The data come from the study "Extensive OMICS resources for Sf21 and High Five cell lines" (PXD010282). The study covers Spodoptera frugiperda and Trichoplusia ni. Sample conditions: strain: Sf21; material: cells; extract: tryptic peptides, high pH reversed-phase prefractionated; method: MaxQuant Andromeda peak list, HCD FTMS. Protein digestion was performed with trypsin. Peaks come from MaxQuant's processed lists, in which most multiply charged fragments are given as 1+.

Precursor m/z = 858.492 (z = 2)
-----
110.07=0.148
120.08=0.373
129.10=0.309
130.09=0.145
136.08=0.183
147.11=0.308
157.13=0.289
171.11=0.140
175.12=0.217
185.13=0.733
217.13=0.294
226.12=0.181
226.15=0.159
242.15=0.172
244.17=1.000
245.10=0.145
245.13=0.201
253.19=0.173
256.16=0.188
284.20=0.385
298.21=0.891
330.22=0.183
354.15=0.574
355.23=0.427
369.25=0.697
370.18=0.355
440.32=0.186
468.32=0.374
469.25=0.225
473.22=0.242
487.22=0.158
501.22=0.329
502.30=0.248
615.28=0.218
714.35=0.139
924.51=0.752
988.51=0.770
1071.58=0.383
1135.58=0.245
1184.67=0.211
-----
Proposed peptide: ALLAVLFPM(+15.99)LEQVQK, probability 99%
PTMs: oxidation on M9; Calculated mass: 1714.9692 Da; Share of listed intensity explained: 59%; Cleavages seen: 8 of 14; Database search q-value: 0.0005; Measured neutral mass: 1714.969 Da
Fragment assignments: y1 (147.11); y4 (502.30); y8 (988.51); y9 (1135.58); b2 (185.13); b3 (298.21); b4 (369.25); b5 (468.32); y1-H2O (129.10); y1-NH3 (130.09); y8-CH4SO (924.51); y9-CH4SO (1071.58); y10-CH4SO (1184.67); a2 (157.13); a5 (440.32); int. LAV (284.20); int. PM(+15.99)LE (487.22); int. PM(+15.99)LEQ (615.28); int. PM(+15.99)LEQV (714.35); imm(F) (120.08)